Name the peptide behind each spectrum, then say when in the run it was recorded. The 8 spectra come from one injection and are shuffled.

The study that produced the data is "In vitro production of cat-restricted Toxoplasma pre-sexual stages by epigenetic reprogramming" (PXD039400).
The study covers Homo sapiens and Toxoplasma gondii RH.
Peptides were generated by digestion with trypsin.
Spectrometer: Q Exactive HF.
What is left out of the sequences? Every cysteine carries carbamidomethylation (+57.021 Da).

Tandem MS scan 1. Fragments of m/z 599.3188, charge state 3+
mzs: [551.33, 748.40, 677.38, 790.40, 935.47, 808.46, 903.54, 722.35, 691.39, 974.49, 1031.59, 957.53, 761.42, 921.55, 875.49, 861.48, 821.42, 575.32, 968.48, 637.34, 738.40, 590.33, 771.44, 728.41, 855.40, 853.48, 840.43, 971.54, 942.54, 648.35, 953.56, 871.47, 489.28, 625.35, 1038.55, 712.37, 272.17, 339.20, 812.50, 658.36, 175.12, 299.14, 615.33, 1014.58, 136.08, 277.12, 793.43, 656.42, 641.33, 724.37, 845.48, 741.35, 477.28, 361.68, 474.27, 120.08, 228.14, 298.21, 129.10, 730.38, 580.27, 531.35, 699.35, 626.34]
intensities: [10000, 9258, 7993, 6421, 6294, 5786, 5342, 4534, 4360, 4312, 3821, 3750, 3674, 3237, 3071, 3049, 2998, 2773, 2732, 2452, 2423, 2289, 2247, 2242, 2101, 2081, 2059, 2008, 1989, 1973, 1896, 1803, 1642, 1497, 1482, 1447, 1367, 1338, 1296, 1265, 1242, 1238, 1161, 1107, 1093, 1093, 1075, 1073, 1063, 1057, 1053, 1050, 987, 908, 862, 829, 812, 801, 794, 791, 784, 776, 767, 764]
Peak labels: {"120.08": "imm. F", "175.12": "y1", "228.14": "internal VGA", "361.68": "b6(2+)", "489.28": "y5", "575.32": "b5", "590.33": "y6", "658.36": "b6-64", "722.35": "b6", "730.38": "y8-18", "748.40": "y8", "793.43": "a7", "821.42": "b7", "861.48": "y9", "871.47": "b8-64", "935.47": "b8"}
Peptide: KGEFLM(ox)VNIASTSVGAR (confidence 0.99)
tR = 114.2 min

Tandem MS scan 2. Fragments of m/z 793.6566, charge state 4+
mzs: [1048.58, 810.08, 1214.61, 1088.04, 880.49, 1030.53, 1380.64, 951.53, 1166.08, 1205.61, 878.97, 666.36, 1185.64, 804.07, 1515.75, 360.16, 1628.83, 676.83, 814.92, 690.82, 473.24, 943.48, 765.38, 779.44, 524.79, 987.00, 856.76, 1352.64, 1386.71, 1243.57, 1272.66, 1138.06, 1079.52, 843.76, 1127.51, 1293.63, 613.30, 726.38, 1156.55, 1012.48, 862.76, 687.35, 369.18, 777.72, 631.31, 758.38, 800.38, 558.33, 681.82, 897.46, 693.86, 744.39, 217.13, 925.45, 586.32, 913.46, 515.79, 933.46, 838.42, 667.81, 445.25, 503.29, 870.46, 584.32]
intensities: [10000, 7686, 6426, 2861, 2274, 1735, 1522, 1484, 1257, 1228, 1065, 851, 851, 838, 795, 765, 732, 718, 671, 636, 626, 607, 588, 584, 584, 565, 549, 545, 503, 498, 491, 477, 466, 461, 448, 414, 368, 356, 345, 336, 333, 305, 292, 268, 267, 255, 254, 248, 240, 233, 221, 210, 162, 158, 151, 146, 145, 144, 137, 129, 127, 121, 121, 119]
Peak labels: {"360.16": "internal PFD", "369.18": "internal PGVD", "445.25": "a4", "473.24": "b4", "503.29": "y4", "515.79": "y9-18(2+)", "524.79": "y9(2+)", "558.33": "a5", "584.32": "y10-18(2+)", "586.32": "b5", "631.31": "internal PFDLGT", "666.36": "y5", "687.35": "y18(3+)", "693.86": "y12(2+)", "726.38": "b7-18", "744.39": "b7", "758.38": "y13(2+)", "765.38": "y28(4+)", "777.72": "y21(3+)", "779.44": "y6", "810.08": "y22(3+)", "814.92": "y14(2+)", "843.76": "y23(3+)", "862.76": "y24(3+)", "870.46": "y15-17(2+)", "878.97": "y15(2+)", "880.49": "y7", "943.48": "y16(2+)", "951.53": "y8", "987.00": "y17(2+)", "1030.53": "y18(2+)", "1048.58": "y9", "1079.52": "y19-17(2+)", "1088.04": "y19(2+)", "1166.08": "y21(2+)", "1185.64": "y10", "1205.61": "y22-18(2+)", "1214.61": "y22(2+)", "1272.66": "y11", "1293.63": "y24(2+)", "1386.71": "y12", "1515.75": "y13", "1628.83": "y14"}
Peptide: LPFDLGTPGVDSSEKLENSHPATLYQTVR (confidence 0.99)
tR = 177.4 min

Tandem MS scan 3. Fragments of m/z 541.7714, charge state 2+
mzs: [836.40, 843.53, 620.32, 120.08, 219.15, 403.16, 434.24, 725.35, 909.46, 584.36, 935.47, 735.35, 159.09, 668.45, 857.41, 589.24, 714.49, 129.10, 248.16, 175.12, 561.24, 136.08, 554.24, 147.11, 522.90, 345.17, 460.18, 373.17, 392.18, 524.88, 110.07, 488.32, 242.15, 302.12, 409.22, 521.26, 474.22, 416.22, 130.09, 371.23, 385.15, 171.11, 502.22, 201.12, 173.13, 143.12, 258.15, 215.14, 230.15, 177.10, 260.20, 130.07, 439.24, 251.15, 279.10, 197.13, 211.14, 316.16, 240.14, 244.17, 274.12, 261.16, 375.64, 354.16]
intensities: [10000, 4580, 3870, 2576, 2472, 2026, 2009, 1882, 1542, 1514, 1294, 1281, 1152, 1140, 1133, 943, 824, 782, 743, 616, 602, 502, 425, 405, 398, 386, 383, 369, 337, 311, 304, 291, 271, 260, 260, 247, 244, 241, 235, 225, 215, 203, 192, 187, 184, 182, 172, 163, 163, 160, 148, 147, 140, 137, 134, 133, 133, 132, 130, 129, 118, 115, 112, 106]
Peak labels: {"120.08": "imm. F", "129.10": "y1-18", "130.09": "y1-17", "147.11": "y1", "159.09": "imm. W", "173.13": "internal VT-28", "201.12": "internal VT", "219.15": "a2", "230.15": "y2-18", "248.16": "y2", "274.12": "internal DW-28", "302.12": "internal DW", "345.17": "internal WW-28", "373.17": "internal WW", "385.15": "internal TDW-18", "403.16": "internal TDW", "434.24": "y3", "589.24": "internal TDWW", "620.32": "y4", "735.35": "y5", "836.40": "y6", "935.47": "y7"}
Peptide: FVTDWWTK (confidence 0.99)
tR = 144.2 min

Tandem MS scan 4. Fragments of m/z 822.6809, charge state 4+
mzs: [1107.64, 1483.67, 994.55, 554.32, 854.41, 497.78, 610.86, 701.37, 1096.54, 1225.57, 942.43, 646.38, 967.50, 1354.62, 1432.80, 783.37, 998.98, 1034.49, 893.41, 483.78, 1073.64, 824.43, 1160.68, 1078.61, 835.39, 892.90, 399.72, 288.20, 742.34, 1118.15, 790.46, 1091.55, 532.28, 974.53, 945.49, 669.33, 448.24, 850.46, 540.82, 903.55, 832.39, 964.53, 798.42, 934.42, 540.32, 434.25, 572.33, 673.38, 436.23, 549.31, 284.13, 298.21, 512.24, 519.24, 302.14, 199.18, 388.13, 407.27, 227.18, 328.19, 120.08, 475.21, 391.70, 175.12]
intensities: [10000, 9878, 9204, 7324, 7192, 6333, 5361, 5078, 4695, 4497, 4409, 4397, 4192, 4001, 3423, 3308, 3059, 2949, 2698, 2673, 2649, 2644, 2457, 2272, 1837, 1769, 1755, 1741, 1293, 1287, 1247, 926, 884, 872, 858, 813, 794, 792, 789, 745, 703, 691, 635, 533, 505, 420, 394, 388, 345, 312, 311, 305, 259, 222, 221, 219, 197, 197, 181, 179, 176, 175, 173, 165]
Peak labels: {"175.12": "y1", "199.18": "a2", "227.18": "b2", "284.13": "internal VDS-18", "288.20": "y2", "298.21": "b3", "302.14": "internal VDS", "328.19": "internal LVD", "388.13": "internal EEE", "399.72": "b7(2+)", "407.27": "internal PPVI", "436.23": "internal IANH", "448.24": "b8(2+)", "475.21": "internal AHHE", "497.78": "b9(2+)", "532.28": "y4", "540.32": "b15(3+)", "554.32": "b10(2+)", "572.33": "b5", "610.86": "b11(2+)", "646.38": "b12(2+)", "669.33": "y5", "673.38": "a6", "701.37": "b6", "742.34": "y12(2+)", "783.37": "y6", "798.42": "b7", "835.39": "y14(2+)", "854.41": "y7", "892.90": "y15(2+)", "893.41": "y15(2+) M+1", "942.43": "y16(2+)", "967.50": "y8", "994.55": "b9", "998.98": "y17(2+)", "1034.49": "y18(2+)", "1096.54": "y9", "1107.64": "b10", "1225.57": "y10", "1354.62": "y11", "1483.67": "y12"}
Peptide: ILAHHEPPVILALVDSVEEEEIANHEDIR (confidence 0.99)
tR = 326.5 min

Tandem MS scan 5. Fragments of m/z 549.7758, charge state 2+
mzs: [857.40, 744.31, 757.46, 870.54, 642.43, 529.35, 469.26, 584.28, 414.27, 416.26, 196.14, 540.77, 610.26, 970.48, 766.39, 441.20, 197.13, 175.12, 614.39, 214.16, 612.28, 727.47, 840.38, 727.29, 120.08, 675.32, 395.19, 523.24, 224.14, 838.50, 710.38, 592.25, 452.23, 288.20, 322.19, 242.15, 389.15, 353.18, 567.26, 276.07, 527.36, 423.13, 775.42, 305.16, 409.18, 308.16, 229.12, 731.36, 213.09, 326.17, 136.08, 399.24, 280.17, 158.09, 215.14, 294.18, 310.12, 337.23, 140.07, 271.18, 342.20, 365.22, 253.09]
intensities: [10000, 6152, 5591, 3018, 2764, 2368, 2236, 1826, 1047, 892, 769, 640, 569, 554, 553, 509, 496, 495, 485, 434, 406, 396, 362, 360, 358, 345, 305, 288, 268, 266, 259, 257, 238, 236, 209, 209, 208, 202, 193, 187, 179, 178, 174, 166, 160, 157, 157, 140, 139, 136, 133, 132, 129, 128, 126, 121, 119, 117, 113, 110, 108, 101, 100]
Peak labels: {"120.08": "imm. F", "175.12": "y1", "214.16": "a2", "224.14": "b2-18", "242.15": "b2", "276.07": "internal CD", "305.16": "y2-17", "322.19": "y2", "337.23": "b3-18", "389.15": "internal LCD", "423.13": "internal CDF", "452.23": "y3-17", "469.26": "y3", "540.77": "parent-18(2+)", "567.26": "y4-17", "584.28": "y4", "612.28": "b5-18", "727.29": "y5-17", "744.31": "y5", "857.40": "y6", "970.48": "y7"}
Peptide: QILCDFFR (confidence 0.99)
tR = 166.8 min

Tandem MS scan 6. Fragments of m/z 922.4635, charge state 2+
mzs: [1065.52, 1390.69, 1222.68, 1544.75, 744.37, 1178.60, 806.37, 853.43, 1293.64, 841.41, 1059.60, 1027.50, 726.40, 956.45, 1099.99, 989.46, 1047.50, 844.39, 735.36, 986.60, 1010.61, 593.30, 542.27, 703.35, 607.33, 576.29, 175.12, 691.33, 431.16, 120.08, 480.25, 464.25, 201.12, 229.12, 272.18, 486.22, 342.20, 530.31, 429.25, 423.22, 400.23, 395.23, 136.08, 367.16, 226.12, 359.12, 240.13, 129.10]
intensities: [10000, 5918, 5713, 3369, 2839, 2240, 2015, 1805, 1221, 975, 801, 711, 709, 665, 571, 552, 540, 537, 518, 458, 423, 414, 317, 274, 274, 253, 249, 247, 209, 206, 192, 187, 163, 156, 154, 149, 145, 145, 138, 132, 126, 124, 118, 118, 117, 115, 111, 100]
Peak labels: {"120.08": "imm. F", "175.12": "y1", "201.12": "internal DL-28", "229.12": "internal DL", "272.18": "a2", "367.16": "internal GPPD", "423.22": "internal PPDL", "464.25": "y4", "593.30": "y5", "735.36": "y13-18(2+)", "744.37": "y13(2+)", "853.43": "y7", "1047.50": "y9-18", "1065.52": "y9", "1178.60": "y10", "1293.64": "y11", "1390.69": "y12", "1544.75": "y14"}
Peptide: LWGPPDLPDFLETTSR (confidence 0.99)
tR = 277.0 min

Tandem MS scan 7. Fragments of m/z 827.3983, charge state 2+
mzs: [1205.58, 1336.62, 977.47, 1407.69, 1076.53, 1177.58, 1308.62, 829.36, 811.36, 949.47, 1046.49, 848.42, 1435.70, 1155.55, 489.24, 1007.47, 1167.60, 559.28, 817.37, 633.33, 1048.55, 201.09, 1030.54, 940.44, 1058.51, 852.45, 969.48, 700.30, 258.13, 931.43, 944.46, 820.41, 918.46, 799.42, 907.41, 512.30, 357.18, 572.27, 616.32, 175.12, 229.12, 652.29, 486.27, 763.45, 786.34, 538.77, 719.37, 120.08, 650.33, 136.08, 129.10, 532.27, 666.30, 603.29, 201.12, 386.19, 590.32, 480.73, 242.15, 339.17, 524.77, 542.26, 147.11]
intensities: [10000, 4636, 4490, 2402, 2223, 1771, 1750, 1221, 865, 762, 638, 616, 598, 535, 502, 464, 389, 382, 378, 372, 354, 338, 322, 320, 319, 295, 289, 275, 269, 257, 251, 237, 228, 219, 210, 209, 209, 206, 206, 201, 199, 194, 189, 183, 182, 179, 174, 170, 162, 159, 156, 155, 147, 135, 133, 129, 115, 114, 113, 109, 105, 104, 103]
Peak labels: {"120.08": "imm. F", "201.09": "y2-18", "201.12": "internal EV-28", "229.12": "internal EV", "339.17": "internal QEV-18", "357.18": "internal QEV", "480.73": "b8-17(2+)", "486.27": "b4", "489.24": "b8(2+)", "538.77": "b9(2+)", "603.29": "b10(2+)", "616.32": "b5-17", "633.33": "b5", "848.42": "b7", "949.47": "a8", "977.47": "b8", "1048.55": "a9", "1058.51": "b9-18", "1076.53": "b9", "1177.58": "a10", "1205.58": "b10", "1308.62": "a11", "1336.62": "b11", "1407.69": "a12", "1435.70": "b12"}
Peptide: SRLEFSQEVEMVEA (confidence 0.99)
tR = 141.1 min

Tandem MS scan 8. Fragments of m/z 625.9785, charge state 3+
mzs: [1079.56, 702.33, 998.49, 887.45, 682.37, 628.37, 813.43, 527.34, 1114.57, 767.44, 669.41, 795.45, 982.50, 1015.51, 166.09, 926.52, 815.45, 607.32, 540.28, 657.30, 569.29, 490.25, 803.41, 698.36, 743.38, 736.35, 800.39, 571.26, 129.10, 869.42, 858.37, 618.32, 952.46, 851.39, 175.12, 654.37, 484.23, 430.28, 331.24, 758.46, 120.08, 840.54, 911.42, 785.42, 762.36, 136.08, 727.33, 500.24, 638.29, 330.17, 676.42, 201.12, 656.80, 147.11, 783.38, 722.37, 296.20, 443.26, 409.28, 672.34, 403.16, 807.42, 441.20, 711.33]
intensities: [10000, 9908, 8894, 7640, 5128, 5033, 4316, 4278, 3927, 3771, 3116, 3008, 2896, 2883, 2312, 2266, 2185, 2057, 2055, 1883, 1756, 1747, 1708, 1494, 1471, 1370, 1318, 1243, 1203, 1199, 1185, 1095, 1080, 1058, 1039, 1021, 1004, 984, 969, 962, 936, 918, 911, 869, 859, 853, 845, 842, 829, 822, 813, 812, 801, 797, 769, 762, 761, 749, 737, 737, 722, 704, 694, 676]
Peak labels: {"129.10": "y1-18", "147.11": "y1", "330.17": "internal TDL", "441.20": "internal PDVE", "490.25": "y4", "698.36": "b6-64", "702.33": "y6", "722.37": "y13(2+)", "743.38": "b13(2+)", "762.36": "b6", "887.45": "y8", "982.50": "b9-64", "998.49": "y9-17", "1015.51": "y9", "1114.57": "y10"}
Peptide: VM(ox)WTDLVQGKPDVEDK (confidence 0.99)
tR = 115.5 min